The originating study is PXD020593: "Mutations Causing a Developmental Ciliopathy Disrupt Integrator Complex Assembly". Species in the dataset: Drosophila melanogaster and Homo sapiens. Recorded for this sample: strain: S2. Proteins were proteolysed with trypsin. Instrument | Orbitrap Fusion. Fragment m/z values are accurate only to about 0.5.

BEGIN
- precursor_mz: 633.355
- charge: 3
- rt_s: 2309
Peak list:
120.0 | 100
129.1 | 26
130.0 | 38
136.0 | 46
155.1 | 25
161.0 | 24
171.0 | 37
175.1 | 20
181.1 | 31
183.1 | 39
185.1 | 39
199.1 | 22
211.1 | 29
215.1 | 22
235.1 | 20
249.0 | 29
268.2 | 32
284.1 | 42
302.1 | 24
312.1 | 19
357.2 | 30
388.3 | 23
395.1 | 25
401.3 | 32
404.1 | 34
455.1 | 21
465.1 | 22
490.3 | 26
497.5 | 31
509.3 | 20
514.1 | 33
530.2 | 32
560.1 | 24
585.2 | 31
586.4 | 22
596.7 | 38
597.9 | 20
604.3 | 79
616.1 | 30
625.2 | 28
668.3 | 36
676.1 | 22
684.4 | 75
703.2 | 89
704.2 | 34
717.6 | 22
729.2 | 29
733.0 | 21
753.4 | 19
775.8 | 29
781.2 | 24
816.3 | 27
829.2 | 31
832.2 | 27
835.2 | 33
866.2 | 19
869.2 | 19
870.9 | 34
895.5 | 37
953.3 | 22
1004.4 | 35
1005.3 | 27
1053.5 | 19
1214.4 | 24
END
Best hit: GPFLVAVPLSTLVNWER
Probability correct: 99%
Runners-up: -
PTMs: none; Formula: C90H140N22O23; Monoisotopic mass: 1897.0462 Da; Backbone bonds with an ion: 12 of 16; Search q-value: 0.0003; Neutral mass: 1897.043 Da; Order taken from the database: G1-P2, L4-V5, S10-T11, W15-E16
Fragment matches: 175.1 = y1, 490.3 = y3, 604.3 = y4, 703.2 = y5, 816.3 = y6, 1004.4 = y8, 1214.4 = y10, 155.1 = b2, 302.1 = b3, 514.1 = b5, 585.2 = b6, 684.4 = b7, 781.2 = b8, 120.0 = immonium F, 704.2 = y5 13C, 1005.3 = y8 13C